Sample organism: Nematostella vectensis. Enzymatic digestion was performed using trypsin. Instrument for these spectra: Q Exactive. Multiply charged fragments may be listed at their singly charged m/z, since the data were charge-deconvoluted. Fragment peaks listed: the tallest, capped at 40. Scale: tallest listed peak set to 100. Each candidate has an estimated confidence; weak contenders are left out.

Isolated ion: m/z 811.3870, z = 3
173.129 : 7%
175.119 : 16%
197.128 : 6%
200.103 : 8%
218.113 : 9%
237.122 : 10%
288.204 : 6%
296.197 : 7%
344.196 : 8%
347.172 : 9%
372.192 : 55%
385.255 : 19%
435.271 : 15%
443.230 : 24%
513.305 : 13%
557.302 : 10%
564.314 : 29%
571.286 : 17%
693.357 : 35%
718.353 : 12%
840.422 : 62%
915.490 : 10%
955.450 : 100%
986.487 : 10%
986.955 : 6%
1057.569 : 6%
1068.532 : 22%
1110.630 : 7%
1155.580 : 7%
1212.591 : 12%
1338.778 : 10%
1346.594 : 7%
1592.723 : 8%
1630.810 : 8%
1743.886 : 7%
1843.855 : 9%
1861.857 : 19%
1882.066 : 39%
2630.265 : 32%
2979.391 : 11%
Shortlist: {"(-17.03)-QLFAQFDKDGSGSLDFEEFLR": 0.99}
Molecular formula: C111H158N26O36; Precursor mass error: +2.5 ppm; Backbone bonds with an ion: 14 of 20; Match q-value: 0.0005; Residues the ladder does not order: Q1-F3, D7-S11
Annotated peaks: 175.119 y(1), 197.128 a(2), 200.103 AQ internal, 288.204 y(2), 344.196 a(3), 347.172 FAQ internal, 372.192 b(3), 435.271 y(3), 443.230 b(4), 564.314 y(4), 571.286 b(5), 693.357 y(5), 718.353 b(6), 840.422 y(6), 955.450 y(7), 986.955 y(17)-NH3^2, 1068.532 y(8), 1155.580 y(9), 1212.591 y(10), 1346.594 b(13)-H2O, 1592.723 b(15), 1843.855 y(16)-H2O, 1861.857 y(16)